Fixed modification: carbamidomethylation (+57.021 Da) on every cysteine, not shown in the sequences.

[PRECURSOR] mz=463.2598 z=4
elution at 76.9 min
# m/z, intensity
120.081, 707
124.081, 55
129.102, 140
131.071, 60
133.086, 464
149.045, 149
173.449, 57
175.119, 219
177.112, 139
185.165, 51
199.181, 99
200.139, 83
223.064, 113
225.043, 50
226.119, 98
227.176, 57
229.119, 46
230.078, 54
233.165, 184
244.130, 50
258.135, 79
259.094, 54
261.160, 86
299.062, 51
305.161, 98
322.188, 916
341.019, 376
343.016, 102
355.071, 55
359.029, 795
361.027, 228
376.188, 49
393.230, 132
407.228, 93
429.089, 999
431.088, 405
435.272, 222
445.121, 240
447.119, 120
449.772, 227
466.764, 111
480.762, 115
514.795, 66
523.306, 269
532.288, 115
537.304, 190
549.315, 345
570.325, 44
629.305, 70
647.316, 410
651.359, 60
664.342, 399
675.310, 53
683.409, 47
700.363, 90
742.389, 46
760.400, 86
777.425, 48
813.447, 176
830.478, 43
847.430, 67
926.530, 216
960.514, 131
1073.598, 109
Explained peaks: 175.119 is y1 +R | 322.188 is y2 +F | 435.272 is y3 +I | 549.315 is y4 +N | 664.342 is y5 +D | 777.425 is y6 +I | 244.130 is b2 +DK | 700.363 is b7 | 813.447 is b8 +L | 407.228 is b8^2 | 926.530 is b9 +L | 1073.598 is b10 +F | 537.304 is b10^2 | 651.359 is b12^2 +ID | 305.161 is y2-NH3 | 532.288 is y4-NH3 | 647.316 is y5-NH3 | 760.400 is y6-NH3 | 226.119 is b2-H2O | 199.181 is internal LL-CO | 227.176 is internal LL | 229.119 is internal ID | 230.078 is internal DN | 233.165 is internal LF-CO | 261.160 is internal LF | 376.188 is internal FID | 120.081 is imm(F)
Matches:
  DKGGKDVLLFIDNIFR (98%)
Modifications: none
Calculated monoisotopic mass: 1849.0098 Da
Error: +0.2 ppm
Intensity explained: 45%
Bonds covered: 10 of 15
Measured neutral mass: 1849.010 Da

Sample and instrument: Proteins were proteolysed with trypsin. Acquired on Orbitrap Fusion Lumos with HCD.